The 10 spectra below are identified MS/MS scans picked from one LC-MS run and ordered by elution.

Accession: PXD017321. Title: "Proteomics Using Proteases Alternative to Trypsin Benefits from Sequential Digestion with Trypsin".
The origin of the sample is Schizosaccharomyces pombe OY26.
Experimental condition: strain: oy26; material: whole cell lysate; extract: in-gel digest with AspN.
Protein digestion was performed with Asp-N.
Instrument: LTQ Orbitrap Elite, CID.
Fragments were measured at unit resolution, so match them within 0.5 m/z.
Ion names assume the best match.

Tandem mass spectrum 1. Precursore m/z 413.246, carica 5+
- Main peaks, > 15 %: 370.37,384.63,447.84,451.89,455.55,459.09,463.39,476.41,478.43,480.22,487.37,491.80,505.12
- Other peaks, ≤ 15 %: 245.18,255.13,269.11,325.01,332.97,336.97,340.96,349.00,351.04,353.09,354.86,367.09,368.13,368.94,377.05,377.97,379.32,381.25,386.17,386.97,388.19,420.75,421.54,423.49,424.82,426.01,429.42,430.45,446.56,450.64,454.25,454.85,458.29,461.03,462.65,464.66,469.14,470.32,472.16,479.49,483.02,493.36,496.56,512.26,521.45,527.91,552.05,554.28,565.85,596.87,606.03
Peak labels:
455.55: y7^2
505.12: y8^2 +V
370.37: y9^3 +V
478.43: b8^2
527.91: b9^2 +V
480.22: b12^3 +VKR
565.85: b14^3 +TR
Top hit: DRLVREGEVVKRTRHIV
Confidence: 90%
Calculated monoisotopic mass: 2061.1919 Da | Explained intensity: 26% | Bond coverage: 5 of 16 | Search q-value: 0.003 | Organism: Schizosaccharomyces pombe

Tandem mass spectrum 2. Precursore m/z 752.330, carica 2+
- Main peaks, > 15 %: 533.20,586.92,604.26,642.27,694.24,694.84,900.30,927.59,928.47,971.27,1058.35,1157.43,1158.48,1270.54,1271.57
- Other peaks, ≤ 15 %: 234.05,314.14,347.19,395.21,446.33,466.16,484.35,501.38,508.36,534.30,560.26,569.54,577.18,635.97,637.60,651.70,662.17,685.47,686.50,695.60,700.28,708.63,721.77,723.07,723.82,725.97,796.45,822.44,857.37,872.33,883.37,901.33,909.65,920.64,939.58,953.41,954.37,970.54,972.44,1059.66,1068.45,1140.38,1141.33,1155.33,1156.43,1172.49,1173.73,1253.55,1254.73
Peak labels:
234.05: y2 +KS
347.19: y3 +L
533.20: y4 +W
604.26: y5 +A
927.59: y8 +GEH
1058.35: y9 +M
1172.49: y10 +N
586.92: y10^2
694.84: y12^2 +SE
577.18: b5
900.30: b8 +GEH
971.27: b9 +A
1157.43: b10 +W
1270.54: b11 +L
642.27: y11-H2O^2
314.14: b3-H2O
560.26: b5-NH3
883.37: b8-NH3
953.41: b9-H2O
1140.38: b10-NH3
1253.55: b11-NH3
872.33: a8
534.30: y4 iso1
901.33: b8 iso1
928.47: y8 iso1
972.44: b9 iso1
1141.33: b10-NH3 iso1
1158.48: b10 iso1
1254.73: b11-NH3 iso1
1271.57: b11 iso1
Top hit: DSENMGEHAWLKS
Confidence: 99%
Calculated monoisotopic mass: 1502.6460 Da | Explained intensity: 69% | Bond coverage: 8 of 12 | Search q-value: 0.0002 | Organism: Schizosaccharomyces pombe

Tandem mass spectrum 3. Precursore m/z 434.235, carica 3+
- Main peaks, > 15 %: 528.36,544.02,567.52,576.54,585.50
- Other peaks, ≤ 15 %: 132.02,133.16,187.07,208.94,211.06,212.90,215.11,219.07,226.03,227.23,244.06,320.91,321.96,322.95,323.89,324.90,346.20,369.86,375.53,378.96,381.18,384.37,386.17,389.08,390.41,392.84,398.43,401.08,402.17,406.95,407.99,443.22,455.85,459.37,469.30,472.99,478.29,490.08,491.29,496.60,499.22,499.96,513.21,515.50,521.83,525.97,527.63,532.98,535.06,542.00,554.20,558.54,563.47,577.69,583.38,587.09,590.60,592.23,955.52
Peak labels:
132.02: y1 +L
544.02: y10^2
215.11: b2 +DV
491.29: b9^2
542.00: b10^2 +T
585.50: b11^2 +S
576.54: b11-H2O^2
187.07: a2
244.06: a3
469.30: a5
Top hit: DVGKPYHIATSL
Confidence: 99%
Calculated monoisotopic mass: 1299.6823 Da | Explained intensity: 52% | Bond coverage: 4 of 11 | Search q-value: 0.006 | Organism: Schizosaccharomyces pombe

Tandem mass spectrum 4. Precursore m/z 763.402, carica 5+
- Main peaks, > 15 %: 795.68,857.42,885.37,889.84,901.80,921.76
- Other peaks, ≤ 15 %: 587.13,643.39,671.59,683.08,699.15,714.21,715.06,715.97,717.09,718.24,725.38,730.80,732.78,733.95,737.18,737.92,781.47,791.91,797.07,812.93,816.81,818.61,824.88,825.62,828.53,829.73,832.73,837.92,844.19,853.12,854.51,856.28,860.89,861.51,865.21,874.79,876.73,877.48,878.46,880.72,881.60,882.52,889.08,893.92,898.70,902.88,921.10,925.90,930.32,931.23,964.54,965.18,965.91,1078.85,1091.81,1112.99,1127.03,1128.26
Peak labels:
717.09: y12^2
795.68: b13^2
901.80: b15^2 +PD
930.32: b16^2 or y8
Top hit: DEYIEKRSRGEIIPDGC[Carbamidomethyl]YAKFLNKRGSLQEKL
Confidence: 90%
Calculated monoisotopic mass: 3811.9679 Da | Explained intensity: 10% | Bond coverage: 3 of 31 | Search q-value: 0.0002

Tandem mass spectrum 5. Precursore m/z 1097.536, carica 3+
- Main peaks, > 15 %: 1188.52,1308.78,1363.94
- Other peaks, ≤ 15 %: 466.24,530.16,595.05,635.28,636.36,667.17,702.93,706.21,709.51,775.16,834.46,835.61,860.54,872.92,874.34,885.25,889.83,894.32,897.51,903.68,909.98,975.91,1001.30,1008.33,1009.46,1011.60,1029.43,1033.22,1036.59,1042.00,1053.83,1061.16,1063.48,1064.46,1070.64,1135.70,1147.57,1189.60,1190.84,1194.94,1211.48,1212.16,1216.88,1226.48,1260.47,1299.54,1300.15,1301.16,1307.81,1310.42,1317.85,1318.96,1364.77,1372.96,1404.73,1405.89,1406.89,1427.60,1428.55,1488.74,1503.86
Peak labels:
635.28: y5
834.46: y7 +KA
1188.52: y10 +PQE
595.05: y10^2
1317.85: y11 +E
1404.73: y12 +S
1503.86: y13 +V
1211.48: y21^2
894.32: b15^2
1036.59: b27-H2O^3
1189.60: y10 iso1
1318.96: y11 iso1
1405.89: y12 iso1
Top hit: [Acetyl]-M[Oxidation]QTEQPPKESQTENTVSEPQEKALRTVF
Confidence: 90%
Calculated monoisotopic mass: 3289.5773 Da | Explained intensity: 25% | Bond coverage: 7 of 27 | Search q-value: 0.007 | Organism: Schizosaccharomyces pombe

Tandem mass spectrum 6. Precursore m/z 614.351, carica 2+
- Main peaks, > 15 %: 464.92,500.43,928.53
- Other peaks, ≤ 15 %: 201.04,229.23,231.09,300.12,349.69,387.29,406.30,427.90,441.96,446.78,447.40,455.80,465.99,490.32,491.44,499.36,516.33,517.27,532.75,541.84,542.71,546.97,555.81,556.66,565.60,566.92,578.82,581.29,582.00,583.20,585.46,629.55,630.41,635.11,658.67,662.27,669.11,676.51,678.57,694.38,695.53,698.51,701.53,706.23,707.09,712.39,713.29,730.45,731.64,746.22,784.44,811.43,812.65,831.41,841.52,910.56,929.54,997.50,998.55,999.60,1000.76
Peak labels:
387.29: y3 +RIV
516.33: y4 +E
629.55: y5 +I
730.45: y6 +T
831.41: y7 +T
928.53: y8 +P
464.92: y8^2
999.60: y9 +A
500.43: y9^2
229.23: b2 +DL
300.12: b3 +A
712.39: b7
841.52: b8 +E
997.50: b9 +R
555.81: b10^2 +I
694.38: b7-H2O
201.04: a2
499.36: y4-NH3 or b9^2
517.27: y4 iso1
630.41: y5 iso1
695.53: b7-H2O iso1
713.29: b7 iso1
731.64: y6 iso1
929.54: y8 iso1
998.55: b9 iso1
1000.76: y9 iso1
Top hit: DLAPTTIERIV
Confidence: 99%
Calculated monoisotopic mass: 1226.6871 Da | Explained intensity: 74% | Bond coverage: 9 of 10 | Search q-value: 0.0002 | Organism: Schizosaccharomyces pombe

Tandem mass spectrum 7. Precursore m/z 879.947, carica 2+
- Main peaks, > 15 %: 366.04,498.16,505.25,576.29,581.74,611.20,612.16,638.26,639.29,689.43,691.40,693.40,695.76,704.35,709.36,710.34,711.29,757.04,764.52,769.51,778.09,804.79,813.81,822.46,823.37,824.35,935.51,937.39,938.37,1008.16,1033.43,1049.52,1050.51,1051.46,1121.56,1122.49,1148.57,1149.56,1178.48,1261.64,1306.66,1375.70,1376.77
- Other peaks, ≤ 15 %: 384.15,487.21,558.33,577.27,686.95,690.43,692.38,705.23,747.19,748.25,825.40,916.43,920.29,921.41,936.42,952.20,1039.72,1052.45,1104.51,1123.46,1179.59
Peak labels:
638.26: y6
709.36: y7 +A
822.46: y8 +L
935.51: y9 +I
1049.52: y10 +N
1148.57: y11 +V
1261.64: y12 +L
1375.70: y13 +N
757.04: y14^2 +H
384.15: b3 +DMH
498.16: b4 +N
611.20: b5 +L
710.34: b6 +V
824.35: b7 +N
937.39: b8 +I
1050.51: b9 +L
1121.56: b10 +A
1178.48: b11 +G
1306.66: b12 +K
704.35: b13^2 +T
778.09: b14^2 +F
691.40: y7-H2O
366.04: b3-H2O
693.40: b6-NH3
1033.43: b9-NH3
1104.51: b10-NH3
612.16: b5 iso1
639.29: y6 iso1
711.29: b6 iso1
823.37: y8 iso1
825.40: b7 iso1
936.42: y9 iso1
938.37: b8 iso1
1051.46: b9 iso1
1122.49: b10 iso1
1149.56: y11 iso1
1179.59: b11 iso1
1376.77: y13 iso1
Top hit: DMHNLVNILAGKTFAD
Confidence: 99%
Calculated monoisotopic mass: 1757.8771 Da | Explained intensity: 72% | Bond coverage: 13 of 15 | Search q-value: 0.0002 | Organism: Schizosaccharomyces pombe

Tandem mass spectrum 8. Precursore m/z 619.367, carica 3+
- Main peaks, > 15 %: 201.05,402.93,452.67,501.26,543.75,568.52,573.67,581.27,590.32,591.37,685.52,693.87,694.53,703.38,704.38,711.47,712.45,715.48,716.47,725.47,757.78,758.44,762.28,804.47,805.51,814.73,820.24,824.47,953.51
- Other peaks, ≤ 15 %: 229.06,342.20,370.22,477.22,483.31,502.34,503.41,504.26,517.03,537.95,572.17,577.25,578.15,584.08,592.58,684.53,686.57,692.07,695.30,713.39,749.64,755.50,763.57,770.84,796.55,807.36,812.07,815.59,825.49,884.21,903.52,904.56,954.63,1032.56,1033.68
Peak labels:
503.41: y4
590.32: y5 +S
703.38: y6 +L
804.47: y7 +T
402.93: y7^2
903.52: y8 +V
1032.56: y9 +E
517.03: y9^2
573.67: y10^2 +I
693.87: y12^2 +QI
758.44: y13^2 +K
814.73: y14^2 +L
543.75: y14^3
229.06: b2 +DI
342.20: b3 +L
711.47: b6 +KQI
824.47: b7 +I
953.51: b8 +E
477.22: b8^2
577.25: b10^2 +VT
755.50: b13^2 +LSR
820.24: b14^2 +E
884.21: b15^2 +K
568.52: b10-H2O^2
796.55: a7
201.05: a2 or y2-NH3
581.27: y15^3 or b5-NH3
591.37: y5 iso1
704.38: y6 iso1
712.45: b6 iso1
805.51: y7 iso1
825.49: b7 iso1
904.56: y8 iso1
954.63: b8 iso1
1033.68: y9 iso1
Top hit: DILKQIIEVTLSREKA
Confidence: 99%
Calculated monoisotopic mass: 1855.0779 Da | Explained intensity: 71% | Bond coverage: 13 of 15 | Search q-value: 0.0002 | Organism: Schizosaccharomyces pombe

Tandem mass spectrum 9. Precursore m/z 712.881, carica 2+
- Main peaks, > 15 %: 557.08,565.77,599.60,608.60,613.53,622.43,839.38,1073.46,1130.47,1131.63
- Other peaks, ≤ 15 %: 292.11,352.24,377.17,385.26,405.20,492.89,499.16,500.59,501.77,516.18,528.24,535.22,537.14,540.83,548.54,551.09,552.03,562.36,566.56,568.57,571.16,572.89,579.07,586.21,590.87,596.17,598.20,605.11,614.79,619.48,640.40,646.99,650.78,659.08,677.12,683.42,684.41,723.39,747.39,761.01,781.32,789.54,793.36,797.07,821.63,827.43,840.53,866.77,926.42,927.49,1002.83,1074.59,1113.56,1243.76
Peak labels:
352.24: y3 +GIY
586.21: y5 +SF
827.43: y7 +LQ
385.26: b3 +DIR
598.20: b5 +NV
839.38: b7 +LQ
1073.46: b9 +SF
1130.47: b10 +G
565.77: b10^2
622.43: b11^2 +I
1113.56: b10-NH3
683.42: a6
499.16: y4 or b4
926.42: y8 or b8
840.53: b7 iso1
1074.59: b9 iso1
1131.63: b10 iso1
Top hit: DIRNVLQSFGIY
Confidence: 98%
Calculated monoisotopic mass: 1423.7460 Da | Explained intensity: 51% | Bond coverage: 6 of 11 | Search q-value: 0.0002 | Organism: Schizosaccharomyces pombe

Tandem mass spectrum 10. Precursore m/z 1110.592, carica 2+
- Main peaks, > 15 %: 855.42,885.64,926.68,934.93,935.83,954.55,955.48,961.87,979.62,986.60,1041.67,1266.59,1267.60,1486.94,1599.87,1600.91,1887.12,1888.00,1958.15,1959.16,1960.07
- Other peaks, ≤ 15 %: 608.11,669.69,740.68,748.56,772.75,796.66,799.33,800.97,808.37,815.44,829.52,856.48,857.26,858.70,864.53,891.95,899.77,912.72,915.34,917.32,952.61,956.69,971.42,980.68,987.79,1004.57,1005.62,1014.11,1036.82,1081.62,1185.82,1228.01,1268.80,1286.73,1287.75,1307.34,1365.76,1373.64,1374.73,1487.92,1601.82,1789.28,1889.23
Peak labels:
1266.59: y13
1365.76: y14 +V
855.42: b7
954.55: b8 +V
1041.67: b9 +S
1185.82: b11 +GS
1286.73: b12 +T
1373.64: b13 +S
1486.94: b14 +L
1599.87: b15 +I
1887.12: b18 +STV
1958.15: b19 +A
979.62: b19^2
829.52: y8-H2O
1081.62: b10-NH3
926.68: a8
856.48: b7 iso1
955.48: b8 iso1
1267.60: y13 iso1
1287.75: b12 iso1
1487.92: b14 iso1
1600.91: b15 iso1
1888.00: b18 iso1
1959.16: b19 iso1
Top hit: DDIERLLVSGSTSLISTVAPF
Confidence: 99%
Calculated monoisotopic mass: 2219.1685 Da | Explained intensity: 60% | Bond coverage: 10 of 20 | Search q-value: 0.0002 | Organism: Schizosaccharomyces pombe